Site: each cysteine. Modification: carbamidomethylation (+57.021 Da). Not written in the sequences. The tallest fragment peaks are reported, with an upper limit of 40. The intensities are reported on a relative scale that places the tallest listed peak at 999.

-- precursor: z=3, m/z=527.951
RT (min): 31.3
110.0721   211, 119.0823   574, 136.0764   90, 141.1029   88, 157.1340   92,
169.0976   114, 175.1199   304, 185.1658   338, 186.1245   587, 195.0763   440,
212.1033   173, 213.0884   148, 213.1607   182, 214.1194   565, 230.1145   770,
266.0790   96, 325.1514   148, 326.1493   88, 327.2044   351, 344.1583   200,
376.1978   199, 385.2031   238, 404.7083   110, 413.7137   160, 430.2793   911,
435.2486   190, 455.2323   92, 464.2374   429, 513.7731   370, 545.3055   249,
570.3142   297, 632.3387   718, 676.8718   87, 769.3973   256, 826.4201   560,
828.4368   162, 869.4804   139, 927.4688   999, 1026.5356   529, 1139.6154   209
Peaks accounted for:
175.1199,y1 +R
430.2793,y4 +GVV
545.3055,y5 +D
632.3387,y6 +S
769.3973,y7 +H
385.2031,y7 2+
826.4201,y8 +G
413.7137,y8 2+
927.4688,y9 +T
464.2374,y9 2+
1026.5356,y10 +V
513.7731,y10 2+
1139.6154,y11 +I
570.3142,y11 2+
676.8718,y13 2+ +NV
230.1145,b2 +TQ
344.1583,b3 +N
376.1978,y7-H2O 2+
404.7083,y8-H2O 2+
455.2323,y9-H2O 2+
212.1033,b2-H2O
213.0884,b2-NH3
326.1493,b3-H2O
185.1658,int VI-CO
186.1245,int NV-CO
213.1607,int VI
214.1194,int NV
327.2044,int NVI
110.0721,immonium H
Possible identities:
1. TQNVIVTGHSDGVVR (prob. 99%)
Modified residues: none | Calculated mass: 1580.8271 Da | Intensity explained: 83% | Species: Homo sapiens

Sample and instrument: The sample derives from Homo sapiens. Peptides were fragmented with HCD.